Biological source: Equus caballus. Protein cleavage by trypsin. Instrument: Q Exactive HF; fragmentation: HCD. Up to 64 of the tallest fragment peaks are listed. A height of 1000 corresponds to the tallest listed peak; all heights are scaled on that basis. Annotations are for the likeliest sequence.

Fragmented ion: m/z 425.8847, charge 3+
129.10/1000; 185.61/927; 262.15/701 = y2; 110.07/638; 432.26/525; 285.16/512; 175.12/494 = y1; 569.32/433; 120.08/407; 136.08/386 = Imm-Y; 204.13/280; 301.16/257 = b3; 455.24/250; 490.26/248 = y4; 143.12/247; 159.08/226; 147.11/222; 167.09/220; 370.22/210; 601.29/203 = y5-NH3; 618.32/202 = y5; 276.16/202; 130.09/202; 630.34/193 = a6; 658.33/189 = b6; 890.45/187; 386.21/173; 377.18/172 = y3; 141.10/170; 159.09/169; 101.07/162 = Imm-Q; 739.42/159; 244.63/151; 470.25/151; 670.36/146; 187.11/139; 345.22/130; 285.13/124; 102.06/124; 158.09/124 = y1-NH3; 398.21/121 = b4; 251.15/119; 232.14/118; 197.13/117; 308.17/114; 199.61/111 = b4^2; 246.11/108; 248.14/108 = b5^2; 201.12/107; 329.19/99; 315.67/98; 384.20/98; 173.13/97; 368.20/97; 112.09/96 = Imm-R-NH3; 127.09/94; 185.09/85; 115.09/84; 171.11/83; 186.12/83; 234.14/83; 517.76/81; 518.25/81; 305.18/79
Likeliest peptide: GRSPPYQLDSR
Reliability: 0.99
Formula: C54H86N18O18 | Calculated monoisotopic mass: 1274.6367 Da | Explained intensity: 27% | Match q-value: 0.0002 | Protein: Basal cell adhesion molecule (BCAM, A0A9L0SUV9) | Protein's organism: Equus caballus | Neutral mass: 1274.632 Da | Residues whose order the peaks leave open: G1-S3